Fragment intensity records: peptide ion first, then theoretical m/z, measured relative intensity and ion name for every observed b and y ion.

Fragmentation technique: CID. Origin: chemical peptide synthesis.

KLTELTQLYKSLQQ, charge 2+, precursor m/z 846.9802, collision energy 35
> 275.135 79 y_2
> 343.234 79 b_3
> 388.219 53 y_3
> 440.250 132 y_7^2
> 472.277 79 b_4
> 475.251 132 y_4
> 545.811 26 b_9^2
> 585.361 290 b_5
> 603.346 763 y_5
> 611.346 26 y_10^2
> 653.374 53 b_11^2
> 675.867 53 y_11^2
> 686.408 211 b_6
> 709.916 263 b_12^2
> 726.391 79 y_12^2
> 766.409 1000 y_6
> 773.946 211 b_13^2
> 782.933 211 y_13^2
> 814.467 368 b_7

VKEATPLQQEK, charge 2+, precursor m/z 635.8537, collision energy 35
> 228.171 138 b_2
> 276.155 32 y_2
> 357.213 266 b_3
> 404.214 32 y_3
> 422.232 11 y_7^2
> 428.250 74 b_4
> 457.751 96 y_8^2
> 522.272 74 y_9^2
> 529.298 255 b_5
> 532.273 43 y_4
> 586.320 404 y_10^2
> 645.357 21 y_5
> 739.435 32 b_7
> 742.409 1000 y_6
> 843.457 362 y_7
> 867.493 43 b_8
> 914.494 489 y_8
> 995.552 43 b_9
> 1043.537 904 y_9
> 1124.595 64 b_10

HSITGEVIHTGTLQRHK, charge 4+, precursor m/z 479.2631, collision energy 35
> 225.098 20 b_2
> 359.869 50 y_9^3
> 362.685 10 b_7^2
> 391.735 40 y_6^2
> 397.563 30 y_10^3
> 411.879 20 b_12^3
> 420.246 10 y_7^2
> 430.586 40 y_11^3
> 470.770 1000 y_8^2
> 487.756 20 b_9^2
> 526.290 20 y_14^3
> 538.280 20 b_10^2
> 539.299 140 y_9^2
> 544.294 20 b_15^3
> 563.985 30 y_15^3
> 589.980 160 b_16^3
> 592.995 30 y_16^3
> 595.841 220 y_10^2
> 617.315 20 b_12^2
> 625.294 80 b_6
> 645.375 30 y_11^2
> 724.362 80 b_7
> 738.408 30 y_13^2
> 788.931 50 y_14^2
> 815.937 20 b_15^2
> 837.446 30 b_8

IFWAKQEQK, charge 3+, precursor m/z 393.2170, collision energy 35
> 261.160 110 b_2
> 275.171 20 y_2
> 366.206 80 y_6^2
> 459.246 1000 y_7^2
> 532.780 520 y_8^2

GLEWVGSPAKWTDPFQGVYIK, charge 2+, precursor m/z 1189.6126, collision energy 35
> 423.260 70 y_3
> 486.235 20 b_4
> 579.350 30 y_5
> 585.303 20 b_5
> 707.409 20 y_6
> 729.357 40 b_7
> 741.393 10 y_12^2
> 825.438 30 y_14^2
> 854.477 20 y_7
> 868.954 20 y_15^2
> 897.446 50 b_9
> 900.441 10 b_16^2
> 928.952 30 b_17^2
> 946.999 50 y_17^2
> 951.530 1000 y_8
> 978.486 60 b_18^2
> 1025.542 30 b_10
> 1040.039 130 y_18^2
> 1060.018 40 b_19^2
> 1066.557 60 y_9
> 1104.560 50 y_19^2
> 1116.560 90 b_20^2
> 1167.604 160 y_10
> 1211.621 30 b_11
> 1312.668 30 b_12
> 1353.684 140 y_11
> 1427.695 860 b_13
> 1481.779 50 y_12
> 1552.816 20 y_13
> 1649.869 220 y_14
> 1671.817 40 b_15
> 1736.901 40 y_15
> 1793.922 120 y_16
> 1799.875 40 b_16
> 1892.990 20 y_17
> 1955.965 70 b_18

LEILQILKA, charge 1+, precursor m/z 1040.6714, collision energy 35
> 331.234 20 y_3
> 356.218 190 b_3
> 444.318 50 y_4
> 469.302 260 b_4
> 572.377 80 y_5
> 597.361 380 b_5
> 685.461 80 y_6
> 710.445 1000 b_6
> 798.545 190 y_7
> 823.529 690 b_7
> 927.587 40 y_8
> 951.624 90 b_8

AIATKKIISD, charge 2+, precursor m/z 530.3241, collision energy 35
> 185.128 130 b_2
> 221.077 152 y_2
> 256.166 65 b_3
> 334.161 43 y_3
> 357.213 65 b_4
> 402.745 87 y_7^2
> 420.289 87 b_8^2
> 438.263 1000 y_8^2
> 447.245 43 y_4
> 463.805 109 b_9^2
> 485.308 65 b_5
> 494.806 130 y_9^2
> 575.340 130 y_5
> 613.403 65 b_6
> 703.435 196 y_6
> 726.487 130 b_7
> 804.483 239 y_7
> 839.571 326 b_8
> 875.520 435 y_8

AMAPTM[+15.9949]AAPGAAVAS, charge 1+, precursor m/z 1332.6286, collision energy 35
> 572.304 670 y_7
> 643.341 110 y_8
> 690.295 60 b_7
> 714.378 30 y_9
> 761.332 330 b_8
> 858.385 20 b_9
> 861.413 20 y_10
> 915.406 60 b_10
> 986.443 330 b_11
> 1057.480 420 b_12
> 1059.514 440 y_12
> 1130.551 270 y_13
> 1156.549 1000 b_13
> 1227.586 940 b_14

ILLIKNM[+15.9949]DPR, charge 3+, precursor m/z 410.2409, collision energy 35
> 175.119 10 y_1
> 227.175 310 b_2
> 272.172 630 y_2
> 340.259 40 b_3
> 388.690 30 y_6^2
> 445.232 120 y_7^2
> 453.344 10 b_4
> 479.276 370 b_8^2
> 501.774 1000 y_8^2
> 558.316 210 y_9^2

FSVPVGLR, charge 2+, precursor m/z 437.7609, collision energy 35
> 175.119 40 y_1
> 235.108 90 b_2
> 271.176 140 y_5^2
> 288.203 30 y_2
> 320.711 170 y_6^2
> 334.176 80 b_3
> 345.224 30 y_3
> 431.229 100 b_4
> 444.293 20 y_4
> 530.297 20 b_5
> 541.346 1000 y_5
> 640.414 150 y_6
> 727.446 20 y_7

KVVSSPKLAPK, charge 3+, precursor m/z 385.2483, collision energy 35
> 147.113 70 y_1
> 214.647 20 y_4^2
> 228.171 30 b_2
> 244.166 120 y_2
> 315.203 50 y_3
> 327.239 120 b_3
> 363.729 150 b_7^2
> 370.737 90 y_7^2
> 414.271 90 b_4
> 420.271 20 b_8^2
> 428.287 110 y_4
> 455.790 140 b_9^2
> 463.787 970 y_9^2
> 501.303 40 b_5
> 504.316 270 b_10^2
> 513.321 1000 y_10^2
> 556.382 10 y_5
> 598.356 10 b_6
> 653.434 40 y_6
> 740.466 20 y_7
> 827.499 70 y_8

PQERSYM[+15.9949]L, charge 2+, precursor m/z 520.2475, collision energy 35
> 226.119 100 b_2
> 279.137 60 y_2
> 355.161 50 b_3
> 381.182 60 b_6^2
> 442.201 20 y_3
> 454.700 1000 b_7^2
> 471.721 30 y_7^2
> 511.262 200 b_4
> 598.294 40 b_5
> 685.334 70 y_5
> 761.358 170 b_6
> 814.376 230 y_6
> 908.393 40 b_7
> 942.435 70 y_7